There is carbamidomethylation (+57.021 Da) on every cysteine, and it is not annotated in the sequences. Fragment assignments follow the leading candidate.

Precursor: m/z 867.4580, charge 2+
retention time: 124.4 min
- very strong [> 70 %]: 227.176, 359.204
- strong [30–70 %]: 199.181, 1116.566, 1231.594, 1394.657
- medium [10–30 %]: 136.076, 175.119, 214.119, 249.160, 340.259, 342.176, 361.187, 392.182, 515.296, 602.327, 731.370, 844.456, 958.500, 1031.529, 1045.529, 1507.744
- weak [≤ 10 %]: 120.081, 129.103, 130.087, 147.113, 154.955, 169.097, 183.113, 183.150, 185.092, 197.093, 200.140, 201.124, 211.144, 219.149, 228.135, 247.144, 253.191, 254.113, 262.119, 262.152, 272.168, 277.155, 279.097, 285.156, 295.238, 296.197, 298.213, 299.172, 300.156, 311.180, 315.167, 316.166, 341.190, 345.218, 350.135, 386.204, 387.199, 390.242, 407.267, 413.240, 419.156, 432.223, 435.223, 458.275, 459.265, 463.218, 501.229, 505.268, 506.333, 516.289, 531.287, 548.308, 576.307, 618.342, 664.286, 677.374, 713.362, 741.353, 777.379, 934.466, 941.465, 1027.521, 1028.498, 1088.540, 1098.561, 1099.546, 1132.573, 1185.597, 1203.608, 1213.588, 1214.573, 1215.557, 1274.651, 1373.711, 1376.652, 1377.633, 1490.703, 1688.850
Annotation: 175.119 y(1); 677.374 y(6); 432.223 y(8)++; 934.466 y(9); 1031.529 y(10); 1132.573 y(11); 1203.608 y(12); 1274.651 y(13); 1373.711 y(14); 214.119 b(2); 361.187 b(3); 531.287 b(5); 602.327 b(6); 1185.597 y(12)-H2O; 197.093 b(2)-NH3; 120.081 imm F
Top hit: VNFVAATPAADNVAAFR
How sure: confident, 99%
Also possible: nothing close
Species: Caenorhabditis elegans; Measured neutral mass: 1732.901 Da; Cleavage: one end was not made by the enzyme; Stretches of unproven order: V1-N2, A10-D11, N12-F16

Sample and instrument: Species listed for the study: Caenorhabditis elegans and Homo sapiens. Protease for the digest: trypsin. The instrument was Q Exactive HF, and the fragmentation method was HCD.